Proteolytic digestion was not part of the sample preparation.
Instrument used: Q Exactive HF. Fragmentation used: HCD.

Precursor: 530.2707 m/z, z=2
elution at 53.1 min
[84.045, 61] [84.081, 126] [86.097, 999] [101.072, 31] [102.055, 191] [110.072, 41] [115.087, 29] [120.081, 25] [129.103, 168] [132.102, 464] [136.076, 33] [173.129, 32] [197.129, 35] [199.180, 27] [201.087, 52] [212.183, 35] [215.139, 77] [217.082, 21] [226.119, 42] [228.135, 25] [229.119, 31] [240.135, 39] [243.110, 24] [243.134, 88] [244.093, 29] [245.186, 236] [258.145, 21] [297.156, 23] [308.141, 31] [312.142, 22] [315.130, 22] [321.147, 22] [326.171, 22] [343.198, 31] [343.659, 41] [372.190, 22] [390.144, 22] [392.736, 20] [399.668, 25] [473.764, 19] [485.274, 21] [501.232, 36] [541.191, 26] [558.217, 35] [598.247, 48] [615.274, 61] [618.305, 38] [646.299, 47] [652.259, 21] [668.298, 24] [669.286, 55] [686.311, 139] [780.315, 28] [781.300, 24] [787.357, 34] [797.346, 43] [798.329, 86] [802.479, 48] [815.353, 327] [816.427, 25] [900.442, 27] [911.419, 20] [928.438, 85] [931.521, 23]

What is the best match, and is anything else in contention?
KENENAELL
Match confidence: 99%

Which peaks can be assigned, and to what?
imm. E-H2O: 84.05
imm. K-NH3: 84.08
imm. L/I: 86.10
imm. E: 102.06
y(1): 132.10
AE internal: 201.09
EL-CO internal: 215.14
b(2)-H2O: 240.14
EL internal: 243.13
EN internal: 244.09
y(2): 245.19
b(2): 258.15
b(5)^2+: 308.14
ENA internal: 315.13
b(6)^2+: 343.66
b(3): 372.19
b(7)-NH3^2+: 399.67
b(4): 501.23
b(5)-NH3: 598.25
b(5): 615.27
b(6)-H2O: 668.30
b(6)-NH3: 669.29
b(6): 686.31
a(7): 787.36
b(7)-H2O: 797.35
b(7)-NH3: 798.33
b(7): 815.35
a(8): 900.44
b(8)-NH3: 911.42
b(8): 928.44

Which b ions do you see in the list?
b2, b3, b4, b5, b6, b7 and b8.

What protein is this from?
Coiled-coil domain-containing protein 92 (CCDC92, Q53HC0), residues 98 to 106.